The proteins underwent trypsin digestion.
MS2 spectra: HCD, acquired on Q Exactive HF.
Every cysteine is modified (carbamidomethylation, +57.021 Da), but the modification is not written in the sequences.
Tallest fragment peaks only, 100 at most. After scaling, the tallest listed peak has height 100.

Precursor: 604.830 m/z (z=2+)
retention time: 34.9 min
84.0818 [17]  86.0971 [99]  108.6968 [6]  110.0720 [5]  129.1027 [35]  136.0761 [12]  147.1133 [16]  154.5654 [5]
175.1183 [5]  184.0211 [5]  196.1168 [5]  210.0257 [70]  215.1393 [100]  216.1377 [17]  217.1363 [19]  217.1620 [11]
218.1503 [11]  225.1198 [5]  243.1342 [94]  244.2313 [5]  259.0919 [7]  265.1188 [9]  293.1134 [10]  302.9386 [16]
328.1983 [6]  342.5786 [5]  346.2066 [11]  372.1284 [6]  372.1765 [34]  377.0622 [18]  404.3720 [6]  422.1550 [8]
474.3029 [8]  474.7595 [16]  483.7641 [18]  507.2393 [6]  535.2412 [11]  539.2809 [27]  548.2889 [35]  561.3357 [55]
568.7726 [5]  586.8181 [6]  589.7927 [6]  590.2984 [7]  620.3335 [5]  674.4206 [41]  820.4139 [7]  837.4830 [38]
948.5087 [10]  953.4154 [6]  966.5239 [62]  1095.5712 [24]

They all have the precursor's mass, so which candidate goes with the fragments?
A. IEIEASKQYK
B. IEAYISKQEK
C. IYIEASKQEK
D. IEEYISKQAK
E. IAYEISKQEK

D, peptide IEEYISKQAK. Count the b and y ions that match: 6 for A, 6 for B, 3 for C, 14 for D and 3 for E.

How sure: almost certain
Matched peaks:
84.0818	imm(K-NH3)
86.0971	imm(L/I)
129.1027	y1-H2O
136.0761	imm(Y)
147.1133	y1
215.1393	a2
218.1503	y2
225.1198	b2-H2O
243.1342	b2
259.0919	internal EE
265.1188	internal EY-CO
293.1134	internal EY
328.1983	y3-H2O
346.2066	y3
372.1765	b3
422.1550	internal EEY
474.3029	y4
474.7595	y8-H2O(2+)
483.7641	y8(2+)
535.2412	b4
539.2809	y9-H2O(2+)
548.2889	y9(2+)
561.3357	y5
674.4206	y6
837.4830	y7
948.5087	y8-H2O
966.5239	y8
1095.5712	y9